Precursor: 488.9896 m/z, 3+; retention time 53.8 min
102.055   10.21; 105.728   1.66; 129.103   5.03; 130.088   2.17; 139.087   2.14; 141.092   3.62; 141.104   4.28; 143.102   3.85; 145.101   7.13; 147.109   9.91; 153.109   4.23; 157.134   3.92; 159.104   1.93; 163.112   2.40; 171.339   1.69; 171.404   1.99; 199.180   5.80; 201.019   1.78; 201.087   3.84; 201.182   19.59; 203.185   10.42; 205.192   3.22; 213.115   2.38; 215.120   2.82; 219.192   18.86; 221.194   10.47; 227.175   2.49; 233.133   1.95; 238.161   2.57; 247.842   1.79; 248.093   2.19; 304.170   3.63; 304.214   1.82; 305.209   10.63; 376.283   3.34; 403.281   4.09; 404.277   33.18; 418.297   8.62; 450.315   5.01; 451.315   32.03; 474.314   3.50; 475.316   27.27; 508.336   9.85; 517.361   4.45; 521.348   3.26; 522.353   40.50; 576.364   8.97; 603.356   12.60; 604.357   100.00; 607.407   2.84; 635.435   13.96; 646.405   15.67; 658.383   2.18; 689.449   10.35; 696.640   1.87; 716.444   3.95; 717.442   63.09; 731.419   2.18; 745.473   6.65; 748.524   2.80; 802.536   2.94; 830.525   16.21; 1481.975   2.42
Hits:
* (+304.21)-VAELLLAK(+304.21) - firm
Formula: C54[13C]14H121N15[15N]2O17
Calculated mass: 1463.9537 Da
Cleavages seen: 7 of 7
From protein: Queuosine 5'-phosphate N-glycosylase/hydrolase (QNG1, A0A452FIJ0)
Protein positions: 31-38
Organism: Capra hircus
Order not fixed by the main ion series: none
Peak annotations:
102.055   10.21 Imm-E; 105.728   1.66 ?; 129.103   5.03 ?; 130.088   2.17 ?; 139.087   2.14 ?; 141.092   3.62 ?; 141.104   4.28 ?; 143.102   3.85 ?; 145.101   7.13 ?; 147.109   9.91 ?; 153.109   4.23 ?; 157.134   3.92 ?; 159.104   1.93 ?; 163.112   2.40 ?; 171.339   1.69 ?; 171.404   1.99 ?; 199.180   5.80 int LL-CO; 201.019   1.78 ?; 201.087   3.84 int AE; 201.182   19.59 ?; 203.185   10.42 ?; 205.192   3.22 ?; 213.115   2.38 ?; 215.120   2.82 ?; 219.192   18.86 ?; 221.194   10.47 ?; 227.175   2.49 int LL; 233.133   1.95 ?; 238.161   2.57 ?; 247.842   1.79 ?; 248.093   2.19 ?; 304.170   3.63 ?; 304.214   1.82 ?; 305.209   10.63 whole tag; 376.283   3.34 a1; 403.281   4.09 ?; 404.277   33.18 b1; 418.297   8.62 ?; 450.315   5.01 ?; 451.315   32.03 y1; 474.314   3.50 ?; 475.316   27.27 b2; 508.336   9.85 ?; 517.361   4.45 ?; 521.348   3.26 ?; 522.353   40.50 y2; 576.364   8.97 a3; 603.356   12.60 ?; 604.357   100.00 b3; 607.407   2.84 ?; 635.435   13.96 y3; 646.405   15.67 ?; 658.383   2.18 ?; 689.449   10.35 a4; 696.640   1.87 ?; 716.444   3.95 ?; 717.442   63.09 b4; 731.419   2.18 ?; 745.473   6.65 ?; 748.524   2.80 y4; 802.536   2.94 a5; 830.525   16.21 b5; 1481.975   2.42 ?

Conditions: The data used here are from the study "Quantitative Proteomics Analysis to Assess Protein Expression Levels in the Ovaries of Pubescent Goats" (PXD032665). Sample organism: Capra hircus. Conditions of this sample: strain: Anhui white goat; material: ovary; itraq mix: prepubertal and pubertal ovaries. Digestion protease: trypsin. Instrument used: Q Exactive HF.